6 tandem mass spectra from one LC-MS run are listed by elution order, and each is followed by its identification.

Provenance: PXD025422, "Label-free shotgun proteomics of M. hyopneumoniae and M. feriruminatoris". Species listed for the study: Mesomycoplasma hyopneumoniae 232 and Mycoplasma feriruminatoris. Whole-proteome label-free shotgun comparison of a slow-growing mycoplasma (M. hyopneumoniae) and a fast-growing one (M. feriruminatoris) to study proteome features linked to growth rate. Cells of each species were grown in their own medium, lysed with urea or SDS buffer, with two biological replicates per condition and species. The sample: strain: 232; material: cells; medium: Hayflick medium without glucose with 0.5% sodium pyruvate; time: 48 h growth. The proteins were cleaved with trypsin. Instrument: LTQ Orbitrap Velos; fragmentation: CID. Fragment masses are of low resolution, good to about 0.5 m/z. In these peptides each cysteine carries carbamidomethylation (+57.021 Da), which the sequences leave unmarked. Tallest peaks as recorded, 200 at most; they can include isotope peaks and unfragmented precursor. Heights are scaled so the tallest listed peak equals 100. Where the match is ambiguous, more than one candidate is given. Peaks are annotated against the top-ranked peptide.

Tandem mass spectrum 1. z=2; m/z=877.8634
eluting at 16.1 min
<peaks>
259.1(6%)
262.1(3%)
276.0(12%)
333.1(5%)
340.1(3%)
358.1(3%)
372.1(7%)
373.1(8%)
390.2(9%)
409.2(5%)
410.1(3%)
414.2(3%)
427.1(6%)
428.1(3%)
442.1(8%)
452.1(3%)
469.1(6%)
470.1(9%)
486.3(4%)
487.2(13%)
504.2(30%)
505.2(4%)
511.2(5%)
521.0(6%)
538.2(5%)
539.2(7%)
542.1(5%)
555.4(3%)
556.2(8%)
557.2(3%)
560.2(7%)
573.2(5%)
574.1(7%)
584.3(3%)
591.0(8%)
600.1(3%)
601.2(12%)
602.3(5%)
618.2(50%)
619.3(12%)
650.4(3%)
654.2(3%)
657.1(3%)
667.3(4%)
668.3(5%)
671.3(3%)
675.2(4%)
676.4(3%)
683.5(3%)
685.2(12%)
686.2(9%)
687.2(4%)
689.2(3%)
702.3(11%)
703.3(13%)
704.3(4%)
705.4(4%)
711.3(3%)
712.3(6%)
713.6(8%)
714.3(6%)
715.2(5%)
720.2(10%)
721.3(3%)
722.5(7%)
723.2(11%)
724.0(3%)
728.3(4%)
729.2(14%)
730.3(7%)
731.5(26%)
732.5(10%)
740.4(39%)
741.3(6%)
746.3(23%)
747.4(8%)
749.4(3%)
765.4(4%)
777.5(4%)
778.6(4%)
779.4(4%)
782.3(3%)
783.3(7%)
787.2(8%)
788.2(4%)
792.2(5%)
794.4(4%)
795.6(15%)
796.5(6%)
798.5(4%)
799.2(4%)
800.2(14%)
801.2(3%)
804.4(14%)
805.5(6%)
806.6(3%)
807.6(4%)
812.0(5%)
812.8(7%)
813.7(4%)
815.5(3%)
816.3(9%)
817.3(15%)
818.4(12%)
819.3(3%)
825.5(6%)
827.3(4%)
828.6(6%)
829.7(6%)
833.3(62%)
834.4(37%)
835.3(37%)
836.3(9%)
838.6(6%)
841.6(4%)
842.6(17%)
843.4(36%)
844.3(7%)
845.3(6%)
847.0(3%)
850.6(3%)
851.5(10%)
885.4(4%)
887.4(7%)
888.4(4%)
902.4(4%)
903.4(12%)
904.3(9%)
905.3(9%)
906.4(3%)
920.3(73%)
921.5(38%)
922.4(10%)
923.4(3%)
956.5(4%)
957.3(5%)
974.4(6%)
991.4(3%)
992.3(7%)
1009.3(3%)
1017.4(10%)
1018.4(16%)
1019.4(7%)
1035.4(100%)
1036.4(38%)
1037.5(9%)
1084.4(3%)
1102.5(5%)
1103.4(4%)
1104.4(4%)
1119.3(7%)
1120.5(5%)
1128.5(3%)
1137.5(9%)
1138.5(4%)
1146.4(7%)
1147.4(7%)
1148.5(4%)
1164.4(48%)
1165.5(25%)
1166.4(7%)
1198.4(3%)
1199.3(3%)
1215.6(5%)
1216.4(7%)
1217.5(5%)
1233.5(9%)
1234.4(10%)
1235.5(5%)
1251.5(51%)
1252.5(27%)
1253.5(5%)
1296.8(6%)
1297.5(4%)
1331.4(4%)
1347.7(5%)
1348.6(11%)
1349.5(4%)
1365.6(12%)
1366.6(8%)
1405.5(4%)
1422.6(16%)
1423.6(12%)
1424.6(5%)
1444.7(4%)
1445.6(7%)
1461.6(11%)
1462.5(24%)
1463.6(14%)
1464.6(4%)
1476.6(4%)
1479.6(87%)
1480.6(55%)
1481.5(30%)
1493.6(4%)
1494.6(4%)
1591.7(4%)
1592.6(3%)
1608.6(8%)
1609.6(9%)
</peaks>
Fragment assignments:
* 259.1 = b2-NH3
* 262.1 = y2
* 276.0 = b2
* 333.1 = b3
* 373.1 = b4-NH3 or y3-NH3
* 390.2 = y3 or b4
* 487.2 = b5-NH3 or y4-NH3
* 504.2 = y4 or b5
* 573.2 = b6-H2O
* 601.2 = y5-NH3
* 602.3 = y5-NH3 iso1
* 618.2 = y5
* 619.3 = y5 iso1
* 702.3 = b7-H2O
* 720.2 = b7
* 721.3 = b7 iso1
* 728.3 = y6-H2O
* 729.2 = y6-NH3
* 730.3 = y6-NH3 iso1
* 740.4 = y14²⁺
* 746.3 = y6
* 747.4 = y6 iso1
* 804.4 = y15²⁺
* 816.3 = y7-NH3
* 817.3 = b8-H2O
* 833.3 = y7
* 834.4 = y7 iso1
* 835.3 = b8
* 836.3 = b8 iso1
* 903.4 = y8-NH3
* 920.3 = y8
* 921.5 = y8 iso1
* 922.4 = b9
* 923.4 = b9 iso1
* 991.4 = b10-H2O
* 992.3 = b10-NH3
* 1009.3 = b10
* 1017.4 = y9-H2O
* 1018.4 = y9-NH3
* 1019.4 = y9-NH3 iso1
* 1035.4 = y9
* 1036.4 = y9 iso1
* 1137.5 = b11
* 1138.5 = b11 iso1
* 1146.4 = y10-H2O
* 1164.4 = y10
* 1165.5 = y10 iso1
* 1233.5 = y11-H2O or b12-H2O
* 1234.4 = b12-NH3 or y11-NH3
* 1251.5 = y11
* 1252.5 = y11 iso1
* 1348.6 = b13-NH3 or y12-NH3
* 1365.6 = y12
* 1366.6 = y12 iso1
* 1405.5 = y13-NH3
* 1422.6 = y13
* 1423.6 = y13 iso1
* 1461.6 = y14-H2O
* 1462.5 = y14-NH3
* 1463.6 = y14-NH3 iso1
* 1479.6 = y14
* 1480.6 = y14 iso1
* 1608.6 = b15
* 1609.6 = b15 iso1
Plausible peptides:
1. FQGGNSEDSSQNNQDK - secure, 99%
Precursor error: -1.0 ppm
Intensity explained: 61%
From protein: Membrane protein P80 (mhp363, Q600U1)

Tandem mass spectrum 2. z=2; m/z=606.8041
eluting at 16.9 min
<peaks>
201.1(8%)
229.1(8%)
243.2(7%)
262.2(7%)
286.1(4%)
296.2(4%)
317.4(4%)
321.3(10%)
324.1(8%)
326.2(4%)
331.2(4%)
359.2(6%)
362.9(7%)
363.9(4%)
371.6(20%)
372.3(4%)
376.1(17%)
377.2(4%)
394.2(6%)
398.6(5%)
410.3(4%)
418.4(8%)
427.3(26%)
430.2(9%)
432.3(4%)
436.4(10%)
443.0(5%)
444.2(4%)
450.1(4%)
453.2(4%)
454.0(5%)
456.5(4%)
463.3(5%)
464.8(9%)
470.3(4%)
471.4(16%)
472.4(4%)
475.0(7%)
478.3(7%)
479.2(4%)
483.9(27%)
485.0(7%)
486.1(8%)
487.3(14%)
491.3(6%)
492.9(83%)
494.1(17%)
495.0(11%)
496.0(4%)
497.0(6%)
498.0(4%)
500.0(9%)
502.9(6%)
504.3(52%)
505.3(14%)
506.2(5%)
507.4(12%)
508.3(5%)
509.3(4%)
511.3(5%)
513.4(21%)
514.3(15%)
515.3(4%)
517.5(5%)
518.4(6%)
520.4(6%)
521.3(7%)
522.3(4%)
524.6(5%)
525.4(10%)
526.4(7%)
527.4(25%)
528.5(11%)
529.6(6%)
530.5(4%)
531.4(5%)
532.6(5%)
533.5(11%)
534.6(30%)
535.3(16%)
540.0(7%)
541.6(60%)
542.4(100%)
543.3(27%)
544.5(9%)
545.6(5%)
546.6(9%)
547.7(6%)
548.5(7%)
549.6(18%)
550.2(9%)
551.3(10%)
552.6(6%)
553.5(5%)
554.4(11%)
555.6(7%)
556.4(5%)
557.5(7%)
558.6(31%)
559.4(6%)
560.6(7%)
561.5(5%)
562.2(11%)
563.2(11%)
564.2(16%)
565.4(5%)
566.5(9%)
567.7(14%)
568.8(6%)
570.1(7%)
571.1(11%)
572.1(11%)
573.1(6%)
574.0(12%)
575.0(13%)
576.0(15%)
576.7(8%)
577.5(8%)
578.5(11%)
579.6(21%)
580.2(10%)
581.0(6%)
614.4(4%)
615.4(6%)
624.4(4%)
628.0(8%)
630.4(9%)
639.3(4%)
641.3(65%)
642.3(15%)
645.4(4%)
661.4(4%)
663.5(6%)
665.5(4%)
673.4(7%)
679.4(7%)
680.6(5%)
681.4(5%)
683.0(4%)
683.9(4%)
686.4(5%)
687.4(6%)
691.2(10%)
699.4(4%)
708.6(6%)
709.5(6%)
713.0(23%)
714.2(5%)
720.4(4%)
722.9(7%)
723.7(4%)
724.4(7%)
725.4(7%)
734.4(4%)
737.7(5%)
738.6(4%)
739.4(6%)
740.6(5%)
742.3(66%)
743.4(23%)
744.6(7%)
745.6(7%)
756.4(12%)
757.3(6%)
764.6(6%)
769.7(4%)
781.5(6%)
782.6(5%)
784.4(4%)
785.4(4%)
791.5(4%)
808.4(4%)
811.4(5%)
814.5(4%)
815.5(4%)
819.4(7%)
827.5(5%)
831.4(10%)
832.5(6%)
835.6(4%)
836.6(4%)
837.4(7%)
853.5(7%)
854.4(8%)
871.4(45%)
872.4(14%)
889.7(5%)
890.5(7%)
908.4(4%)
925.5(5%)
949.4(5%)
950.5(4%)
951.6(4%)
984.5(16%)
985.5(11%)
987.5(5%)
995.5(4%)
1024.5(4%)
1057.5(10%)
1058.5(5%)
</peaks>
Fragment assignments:
* 201.1 = a2
* 262.2 = y2
* 321.3 = y5²⁺
* 376.1 = y3
* 377.2 = y3 iso1
* 436.4 = y7²⁺
* 492.9 = y8²⁺
* 504.3 = y4
* 505.3 = y4 iso1
* 542.4 = y9²⁺
* 554.4 = b5-H2O
* 641.3 = y5
* 642.3 = y5 iso1
* 742.3 = y6
* 743.4 = y6 iso1
* 819.4 = b7-H2O
* 837.4 = b7
* 854.4 = y7-NH3
* 871.4 = y7
* 872.4 = y7 iso1
* 984.5 = y8
* 985.5 = y8 iso1
Plausible peptides:
1. EVIETHQNSR - secure, 99%
Precursor error: +3.4 ppm
Intensity explained: 29%
From protein: RAP domain-containing protein (mhp067, Q601Y4)

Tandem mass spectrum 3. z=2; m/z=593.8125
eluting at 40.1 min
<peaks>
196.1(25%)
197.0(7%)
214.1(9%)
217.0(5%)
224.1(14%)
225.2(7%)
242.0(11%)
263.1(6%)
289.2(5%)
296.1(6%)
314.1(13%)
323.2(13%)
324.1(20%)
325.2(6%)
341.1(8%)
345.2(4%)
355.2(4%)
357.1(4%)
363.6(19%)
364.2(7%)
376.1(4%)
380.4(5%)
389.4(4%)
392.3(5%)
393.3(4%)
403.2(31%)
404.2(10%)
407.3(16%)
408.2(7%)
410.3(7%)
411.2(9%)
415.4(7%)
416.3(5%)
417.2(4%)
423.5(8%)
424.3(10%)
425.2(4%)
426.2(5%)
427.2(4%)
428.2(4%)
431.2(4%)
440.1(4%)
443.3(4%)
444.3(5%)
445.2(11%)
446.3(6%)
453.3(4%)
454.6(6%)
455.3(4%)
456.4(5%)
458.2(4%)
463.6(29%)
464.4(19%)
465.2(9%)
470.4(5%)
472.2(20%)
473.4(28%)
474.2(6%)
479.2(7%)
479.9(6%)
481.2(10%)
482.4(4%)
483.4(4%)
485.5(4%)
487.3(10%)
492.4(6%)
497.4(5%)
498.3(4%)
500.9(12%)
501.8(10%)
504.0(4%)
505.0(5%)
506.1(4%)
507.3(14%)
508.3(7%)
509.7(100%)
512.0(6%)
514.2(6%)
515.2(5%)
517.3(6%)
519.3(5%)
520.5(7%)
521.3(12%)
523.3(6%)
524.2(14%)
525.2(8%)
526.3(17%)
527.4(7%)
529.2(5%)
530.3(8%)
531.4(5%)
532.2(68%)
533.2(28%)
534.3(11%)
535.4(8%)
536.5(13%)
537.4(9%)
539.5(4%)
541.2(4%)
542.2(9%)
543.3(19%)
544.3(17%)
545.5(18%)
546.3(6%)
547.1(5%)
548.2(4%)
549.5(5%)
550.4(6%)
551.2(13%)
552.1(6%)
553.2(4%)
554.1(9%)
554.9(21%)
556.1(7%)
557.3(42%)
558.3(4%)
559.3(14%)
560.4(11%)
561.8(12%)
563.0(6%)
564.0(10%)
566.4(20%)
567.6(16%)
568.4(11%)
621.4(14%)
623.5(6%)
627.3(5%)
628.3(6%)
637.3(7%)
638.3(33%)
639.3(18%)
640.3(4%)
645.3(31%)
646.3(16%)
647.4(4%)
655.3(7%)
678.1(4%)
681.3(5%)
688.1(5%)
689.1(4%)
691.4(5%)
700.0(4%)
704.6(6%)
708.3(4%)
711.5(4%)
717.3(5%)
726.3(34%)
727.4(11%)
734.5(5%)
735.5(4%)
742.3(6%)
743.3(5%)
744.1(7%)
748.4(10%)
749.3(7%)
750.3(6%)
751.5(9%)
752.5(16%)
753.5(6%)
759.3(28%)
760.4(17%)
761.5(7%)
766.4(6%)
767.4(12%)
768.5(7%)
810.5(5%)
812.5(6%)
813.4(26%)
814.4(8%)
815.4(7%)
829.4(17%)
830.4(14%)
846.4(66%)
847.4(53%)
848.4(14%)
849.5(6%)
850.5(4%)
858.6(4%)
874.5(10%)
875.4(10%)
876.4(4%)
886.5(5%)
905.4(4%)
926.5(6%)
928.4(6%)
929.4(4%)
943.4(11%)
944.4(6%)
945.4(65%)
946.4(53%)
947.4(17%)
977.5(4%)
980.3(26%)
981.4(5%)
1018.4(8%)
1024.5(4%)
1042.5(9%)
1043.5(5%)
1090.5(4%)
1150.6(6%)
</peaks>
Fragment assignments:
* 214.1 = a2
* 224.1 = b2-H2O
* 242.0 = b2
* 289.2 = y2
* 323.2 = b3-H2O
* 324.1 = b3-NH3
* 341.1 = b3
* 403.2 = y3
* 404.2 = y3 iso1
* 410.3 = b4-H2O
* 411.2 = b4-NH3
* 473.4 = y8²⁺
* 524.2 = b5-H2O
* 532.2 = y4
* 533.2 = y4 iso1
* 542.2 = b5
* 628.3 = y5-NH3
* 637.3 = b6-H2O
* 638.3 = b6-NH3
* 639.3 = b6-NH3 iso1
* 645.3 = y5
* 646.3 = y5 iso1
* 655.3 = b6
* 759.3 = y6
* 760.4 = y6 iso1
* 766.4 = b7-H2O
* 767.4 = b7-NH3
* 768.5 = b7-NH3 iso1
* 829.4 = y7-NH3
* 846.4 = y7
* 928.4 = y8-NH3
* 929.4 = y8-NH3 iso1
* 945.4 = y8
Plausible peptides:
1. QIVSNLENNR - secure, 99%
Precursor error: +0.2 ppm
Intensity explained: 29%
From protein: Uncharacterized protein (mhp539, Q600B7)

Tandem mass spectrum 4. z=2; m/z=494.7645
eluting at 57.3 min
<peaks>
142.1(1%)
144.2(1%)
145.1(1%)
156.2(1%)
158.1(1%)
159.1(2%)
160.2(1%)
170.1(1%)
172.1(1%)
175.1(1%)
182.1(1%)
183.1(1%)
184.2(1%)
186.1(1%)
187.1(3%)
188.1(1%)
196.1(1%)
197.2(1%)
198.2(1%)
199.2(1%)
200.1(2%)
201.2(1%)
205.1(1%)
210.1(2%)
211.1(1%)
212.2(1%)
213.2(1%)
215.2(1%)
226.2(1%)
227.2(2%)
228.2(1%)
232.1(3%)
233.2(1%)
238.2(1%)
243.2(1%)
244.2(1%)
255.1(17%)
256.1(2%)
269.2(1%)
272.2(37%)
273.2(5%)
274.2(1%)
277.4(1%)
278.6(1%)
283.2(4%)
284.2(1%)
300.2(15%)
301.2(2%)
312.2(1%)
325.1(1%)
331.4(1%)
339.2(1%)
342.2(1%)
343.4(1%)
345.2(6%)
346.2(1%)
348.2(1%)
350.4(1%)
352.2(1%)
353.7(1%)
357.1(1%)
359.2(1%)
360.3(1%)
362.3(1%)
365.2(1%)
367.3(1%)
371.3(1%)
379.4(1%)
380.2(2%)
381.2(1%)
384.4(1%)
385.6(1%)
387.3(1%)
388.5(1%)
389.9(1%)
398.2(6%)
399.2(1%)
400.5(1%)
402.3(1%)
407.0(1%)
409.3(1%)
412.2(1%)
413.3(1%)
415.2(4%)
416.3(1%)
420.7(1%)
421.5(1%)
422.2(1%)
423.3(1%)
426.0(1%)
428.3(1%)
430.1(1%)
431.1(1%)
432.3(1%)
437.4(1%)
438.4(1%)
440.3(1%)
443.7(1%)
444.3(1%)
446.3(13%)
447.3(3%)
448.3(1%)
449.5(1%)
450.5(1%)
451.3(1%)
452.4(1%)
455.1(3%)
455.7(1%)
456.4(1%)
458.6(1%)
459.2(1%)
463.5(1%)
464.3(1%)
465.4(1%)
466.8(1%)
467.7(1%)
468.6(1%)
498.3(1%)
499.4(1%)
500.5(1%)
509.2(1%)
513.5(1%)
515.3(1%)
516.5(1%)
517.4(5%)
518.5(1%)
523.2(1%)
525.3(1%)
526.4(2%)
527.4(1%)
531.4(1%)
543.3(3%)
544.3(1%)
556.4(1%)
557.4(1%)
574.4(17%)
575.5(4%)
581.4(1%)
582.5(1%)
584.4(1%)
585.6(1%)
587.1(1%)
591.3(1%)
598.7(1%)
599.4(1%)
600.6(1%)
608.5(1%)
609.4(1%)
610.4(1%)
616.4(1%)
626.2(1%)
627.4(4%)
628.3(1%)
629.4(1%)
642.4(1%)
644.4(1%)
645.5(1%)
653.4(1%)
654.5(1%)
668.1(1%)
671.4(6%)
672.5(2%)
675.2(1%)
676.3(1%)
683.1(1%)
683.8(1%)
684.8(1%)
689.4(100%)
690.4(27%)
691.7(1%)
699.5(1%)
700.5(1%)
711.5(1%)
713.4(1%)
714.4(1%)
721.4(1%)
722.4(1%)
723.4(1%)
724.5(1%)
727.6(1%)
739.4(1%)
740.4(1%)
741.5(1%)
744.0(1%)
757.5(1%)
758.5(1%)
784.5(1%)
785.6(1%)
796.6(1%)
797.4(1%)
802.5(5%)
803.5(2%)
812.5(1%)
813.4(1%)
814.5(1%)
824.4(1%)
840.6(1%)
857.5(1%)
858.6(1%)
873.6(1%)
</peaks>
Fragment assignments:
* 232.1 = y2
* 272.2 = a2
* 283.2 = b2-NH3
* 300.2 = b2
* 345.2 = y3
* 398.2 = b3-NH3
* 399.2 = b3-NH3 iso1
* 415.2 = b3
* 416.3 = b3 iso1
* 446.3 = y4
* 447.3 = y4 iso1
* 517.4 = y5
* 518.5 = y5 iso1
* 543.3 = b5
* 544.3 = b5 iso1
* 574.4 = y6
* 575.5 = y6 iso1
* 671.4 = y7-H2O
* 672.5 = y7-H2O iso1
* 689.4 = y7
* 690.4 = y7 iso1
* 802.5 = y8
* 803.5 = y8 iso1
Plausible peptides:
1. WIDGATIGR - secure, 99%
Precursor error: +0.7 ppm
Intensity explained: 70%
From protein: Dihydrolipoamide acetyltransferase (aceF, Q600F2)

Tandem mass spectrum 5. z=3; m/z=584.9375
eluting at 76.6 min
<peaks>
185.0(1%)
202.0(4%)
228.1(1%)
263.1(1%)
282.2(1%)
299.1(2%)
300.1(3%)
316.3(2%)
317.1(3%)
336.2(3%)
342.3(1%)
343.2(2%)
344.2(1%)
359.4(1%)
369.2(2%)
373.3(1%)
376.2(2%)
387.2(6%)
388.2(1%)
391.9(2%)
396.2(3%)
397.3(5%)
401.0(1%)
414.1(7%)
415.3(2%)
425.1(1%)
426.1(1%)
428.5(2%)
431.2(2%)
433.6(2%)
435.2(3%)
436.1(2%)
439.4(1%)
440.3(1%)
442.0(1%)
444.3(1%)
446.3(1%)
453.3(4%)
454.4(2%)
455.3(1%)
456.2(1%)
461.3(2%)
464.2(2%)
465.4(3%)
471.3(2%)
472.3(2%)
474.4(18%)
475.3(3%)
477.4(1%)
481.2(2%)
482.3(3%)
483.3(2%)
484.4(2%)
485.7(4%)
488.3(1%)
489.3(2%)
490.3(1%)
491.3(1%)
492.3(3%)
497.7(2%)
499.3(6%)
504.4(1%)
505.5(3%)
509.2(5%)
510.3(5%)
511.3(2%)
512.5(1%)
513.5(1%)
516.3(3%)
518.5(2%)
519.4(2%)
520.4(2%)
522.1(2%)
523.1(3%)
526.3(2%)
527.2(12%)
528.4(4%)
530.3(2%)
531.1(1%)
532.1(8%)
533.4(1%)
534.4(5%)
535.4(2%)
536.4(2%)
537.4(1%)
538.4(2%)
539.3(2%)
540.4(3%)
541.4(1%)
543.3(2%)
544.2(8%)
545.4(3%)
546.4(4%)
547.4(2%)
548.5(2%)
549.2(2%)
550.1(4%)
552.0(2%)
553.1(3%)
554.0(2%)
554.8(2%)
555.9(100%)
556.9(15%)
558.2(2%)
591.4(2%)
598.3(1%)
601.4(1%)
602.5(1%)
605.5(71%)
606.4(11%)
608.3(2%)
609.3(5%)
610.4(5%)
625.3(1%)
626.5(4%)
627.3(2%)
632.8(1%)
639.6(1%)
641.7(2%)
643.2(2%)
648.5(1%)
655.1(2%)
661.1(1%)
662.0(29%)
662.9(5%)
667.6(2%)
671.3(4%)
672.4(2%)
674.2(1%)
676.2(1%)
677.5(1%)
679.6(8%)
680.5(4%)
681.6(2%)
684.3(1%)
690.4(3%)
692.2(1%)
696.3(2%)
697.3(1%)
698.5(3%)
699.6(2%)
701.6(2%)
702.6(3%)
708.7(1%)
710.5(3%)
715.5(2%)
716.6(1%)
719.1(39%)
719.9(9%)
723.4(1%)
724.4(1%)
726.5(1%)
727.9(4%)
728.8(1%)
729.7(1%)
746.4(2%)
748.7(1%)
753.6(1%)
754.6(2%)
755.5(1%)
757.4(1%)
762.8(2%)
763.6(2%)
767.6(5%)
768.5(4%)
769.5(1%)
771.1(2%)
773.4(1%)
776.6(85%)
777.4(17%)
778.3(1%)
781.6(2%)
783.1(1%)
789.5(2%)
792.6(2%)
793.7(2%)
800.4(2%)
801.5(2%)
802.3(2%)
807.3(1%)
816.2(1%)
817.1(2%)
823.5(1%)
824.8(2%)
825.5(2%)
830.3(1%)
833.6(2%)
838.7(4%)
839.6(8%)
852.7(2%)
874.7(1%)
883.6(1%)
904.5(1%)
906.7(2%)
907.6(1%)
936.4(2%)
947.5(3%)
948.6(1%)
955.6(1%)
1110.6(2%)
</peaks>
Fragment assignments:
* 202.0 = b2
* 317.1 = b3
* 387.2 = y3
* 388.2 = y3 iso1
* 431.2 = b4
* 474.4 = y7²⁺
* 527.2 = b5-NH3
* 528.4 = b5-NH3 iso1
* 534.4 = y4
* 535.4 = y4 iso1
* 544.2 = b5
* 545.4 = b5 iso1
* 555.9 = y8²⁺
* 605.5 = y9²⁺
* 662.0 = y10²⁺
* 671.3 = y5
* 672.4 = y5 iso1
* 719.1 = y11²⁺
* 776.6 = y12²⁺
* 947.5 = y7
* 948.6 = y7 iso1
* 1110.6 = y8
Plausible peptides:
1. SNDNLVYFEHFPDR - secure, 99%
Precursor error: +0.2 ppm
Intensity explained: 49%
From protein: Ribonucleoside-diphosphate reductase (nrdE, Q601P3)

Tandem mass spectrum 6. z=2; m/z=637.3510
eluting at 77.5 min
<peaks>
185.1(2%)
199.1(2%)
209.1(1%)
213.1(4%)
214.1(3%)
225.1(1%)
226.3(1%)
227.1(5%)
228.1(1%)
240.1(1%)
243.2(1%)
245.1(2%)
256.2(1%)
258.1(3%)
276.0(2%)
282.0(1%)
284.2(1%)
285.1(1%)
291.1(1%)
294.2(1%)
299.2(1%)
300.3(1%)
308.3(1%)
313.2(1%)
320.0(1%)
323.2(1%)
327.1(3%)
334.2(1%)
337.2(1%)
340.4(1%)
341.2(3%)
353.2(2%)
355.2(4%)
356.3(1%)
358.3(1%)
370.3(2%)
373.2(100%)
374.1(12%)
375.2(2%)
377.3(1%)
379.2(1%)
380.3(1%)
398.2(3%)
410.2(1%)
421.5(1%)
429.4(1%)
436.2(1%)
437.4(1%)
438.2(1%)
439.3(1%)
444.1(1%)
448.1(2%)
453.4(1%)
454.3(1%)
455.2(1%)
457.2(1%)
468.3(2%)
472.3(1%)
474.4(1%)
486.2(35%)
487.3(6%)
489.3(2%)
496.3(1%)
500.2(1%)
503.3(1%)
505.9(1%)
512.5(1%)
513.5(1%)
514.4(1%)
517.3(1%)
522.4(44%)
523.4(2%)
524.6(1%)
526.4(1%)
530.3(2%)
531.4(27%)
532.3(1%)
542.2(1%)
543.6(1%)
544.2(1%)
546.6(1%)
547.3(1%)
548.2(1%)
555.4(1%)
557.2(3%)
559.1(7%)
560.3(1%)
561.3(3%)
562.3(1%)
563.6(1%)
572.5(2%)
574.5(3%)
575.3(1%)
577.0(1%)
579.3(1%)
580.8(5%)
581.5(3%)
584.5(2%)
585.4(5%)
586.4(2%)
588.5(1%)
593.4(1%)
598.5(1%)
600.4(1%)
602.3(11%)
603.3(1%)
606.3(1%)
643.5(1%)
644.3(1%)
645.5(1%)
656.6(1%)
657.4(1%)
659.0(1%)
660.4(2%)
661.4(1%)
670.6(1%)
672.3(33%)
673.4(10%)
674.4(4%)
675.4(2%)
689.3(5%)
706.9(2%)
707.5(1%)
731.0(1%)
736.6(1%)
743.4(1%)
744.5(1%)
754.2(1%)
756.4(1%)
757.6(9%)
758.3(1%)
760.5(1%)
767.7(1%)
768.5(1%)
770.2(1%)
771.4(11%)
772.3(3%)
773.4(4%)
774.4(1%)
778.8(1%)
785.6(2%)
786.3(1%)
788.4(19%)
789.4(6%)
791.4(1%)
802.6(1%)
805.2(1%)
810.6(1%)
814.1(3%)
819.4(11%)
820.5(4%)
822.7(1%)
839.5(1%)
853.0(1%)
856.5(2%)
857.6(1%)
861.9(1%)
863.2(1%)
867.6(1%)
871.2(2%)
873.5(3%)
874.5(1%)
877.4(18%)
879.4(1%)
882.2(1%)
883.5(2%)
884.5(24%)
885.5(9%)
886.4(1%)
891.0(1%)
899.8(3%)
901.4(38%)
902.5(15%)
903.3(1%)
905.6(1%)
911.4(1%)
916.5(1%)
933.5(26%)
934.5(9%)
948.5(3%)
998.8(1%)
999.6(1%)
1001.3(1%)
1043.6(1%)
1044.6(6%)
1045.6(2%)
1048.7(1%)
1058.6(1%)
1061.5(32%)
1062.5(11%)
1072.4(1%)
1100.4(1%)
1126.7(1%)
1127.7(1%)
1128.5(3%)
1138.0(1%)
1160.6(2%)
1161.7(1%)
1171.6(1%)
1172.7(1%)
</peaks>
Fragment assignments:
* 213.1 = b2
* 258.1 = y2-H2O
* 276.0 = y2
* 341.2 = b3
* 355.2 = y3-H2O
* 356.3 = y3-H2O iso1
* 373.2 = y3
* 374.1 = y3 iso1
* 468.3 = y4-H2O
* 486.2 = y4
* 487.3 = y4 iso1
* 522.4 = y8-H2O²⁺
* 531.4 = y8²⁺
* 580.8 = y9²⁺
* 585.4 = b5-NH3
* 586.4 = b5-NH3 iso1
* 602.3 = b5
* 603.3 = b5 iso1
* 672.3 = y5
* 673.4 = y5 iso1
* 771.4 = b6-NH3
* 772.3 = b6-NH3 iso1
* 788.4 = b6
* 789.4 = b6 iso1
* 819.4 = y6
* 820.5 = y6 iso1
* 873.5 = a7
* 884.5 = b7-NH3
* 885.5 = b7-NH3 iso1
* 901.4 = b7
* 902.5 = b7 iso1
* 933.5 = y7
* 934.5 = y7 iso1
* 1044.6 = y8-NH3
* 1045.6 = y8-NH3 iso1
* 1061.5 = y8
* 1062.5 = y8 iso1
Plausible peptides:
1. IVQNFWIPEK - secure, 99%
Precursor error: +0.6 ppm
Intensity explained: 71%
From protein: ribonucleoside-diphosphate reductase (nrdF, Q601P5)